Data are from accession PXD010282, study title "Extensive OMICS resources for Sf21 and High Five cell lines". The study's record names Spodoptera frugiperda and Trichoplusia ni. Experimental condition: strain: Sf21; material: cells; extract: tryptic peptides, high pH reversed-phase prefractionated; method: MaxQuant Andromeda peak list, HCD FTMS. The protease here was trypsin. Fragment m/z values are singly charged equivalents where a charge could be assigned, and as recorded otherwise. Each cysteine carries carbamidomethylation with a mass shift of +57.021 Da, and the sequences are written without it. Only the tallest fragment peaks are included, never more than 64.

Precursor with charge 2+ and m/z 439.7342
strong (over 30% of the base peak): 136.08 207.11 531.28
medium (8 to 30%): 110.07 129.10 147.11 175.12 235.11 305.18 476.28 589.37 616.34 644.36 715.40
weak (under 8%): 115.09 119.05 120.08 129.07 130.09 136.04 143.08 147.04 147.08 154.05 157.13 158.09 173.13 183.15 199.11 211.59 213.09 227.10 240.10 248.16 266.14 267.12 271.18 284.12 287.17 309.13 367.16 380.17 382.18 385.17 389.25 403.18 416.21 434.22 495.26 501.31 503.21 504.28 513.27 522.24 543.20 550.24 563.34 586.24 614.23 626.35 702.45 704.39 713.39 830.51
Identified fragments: y1 +K at 147.11 | y2 +T at 248.16 | y3 +G at 305.18 | y4 +E at 434.22 | y5 +P at 531.28 | y5++ at 266.14 | y6 +L at 644.36 | y7 +A at 715.40 | b2 +YA at 235.11 | y1-H2O at 129.10 | y1-NH3 at 130.09 | y3-H2O at 287.17 | y4-H2O at 416.21 | y5-H2O at 513.27 | y6-H2O at 626.35 | a2 at 207.11 | int. PE-CO at 199.11 | int. PE at 227.10 | int. PEG at 284.12 | int. PEGT at 385.17 | imm(Y) at 136.08
Putative peptide: YALPEGTK
Certainty: 0.99
Modified residues: none
Elemental formula: C40H63N9O13
Calculated mass: 877.4545 Da
Matched intensity: 61%
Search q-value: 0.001
Observed mass: 877.454 Da